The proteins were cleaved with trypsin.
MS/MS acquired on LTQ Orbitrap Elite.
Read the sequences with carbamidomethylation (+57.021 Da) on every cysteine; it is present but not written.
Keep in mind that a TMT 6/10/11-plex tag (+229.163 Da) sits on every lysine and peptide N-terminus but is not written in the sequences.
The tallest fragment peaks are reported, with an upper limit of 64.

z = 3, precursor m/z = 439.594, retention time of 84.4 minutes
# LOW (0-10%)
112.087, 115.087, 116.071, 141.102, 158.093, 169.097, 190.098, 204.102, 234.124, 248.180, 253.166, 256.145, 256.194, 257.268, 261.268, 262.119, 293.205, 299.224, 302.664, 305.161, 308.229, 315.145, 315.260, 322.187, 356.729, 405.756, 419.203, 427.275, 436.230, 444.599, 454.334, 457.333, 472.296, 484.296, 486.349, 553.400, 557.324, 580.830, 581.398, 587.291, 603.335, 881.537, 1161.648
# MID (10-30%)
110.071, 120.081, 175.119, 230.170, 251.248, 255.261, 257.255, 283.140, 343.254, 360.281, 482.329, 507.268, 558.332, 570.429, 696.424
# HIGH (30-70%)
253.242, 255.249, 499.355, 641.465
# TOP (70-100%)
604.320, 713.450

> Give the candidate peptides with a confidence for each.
{"LRVDPANFR": 0.99}

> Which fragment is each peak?
112.09,imm(R-NH3)
120.08,imm(F)
141.10,int(PA-CO)
158.09,y_1-NH3
169.10,int(PA)
175.12,y_1
230.17,whole tag
234.12,int(NF-CO)
262.12,int(NF)
283.14,int(PAN)
302.66,y_5 2+
305.16,y_2-NH3
315.26,a_1
322.19,y_2
343.25,b_1
405.76,b_5 2+
419.20,y_3-NH3
436.23,y_3
482.33,b_2-NH3
499.36,b_2
507.27,y_4
570.43,a_3
581.40,b_3-NH3
587.29,y_5-NH3
604.32,y_5
696.42,b_4-NH3
713.45,b_4
881.54,b_6

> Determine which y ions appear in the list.
y1, y2, y3, y4 and y5.

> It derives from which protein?
Hemoglobin subunit alpha-A (A0A3Q2D3G2), residues 93 to 101.

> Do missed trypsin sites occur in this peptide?
missed=1; after R2.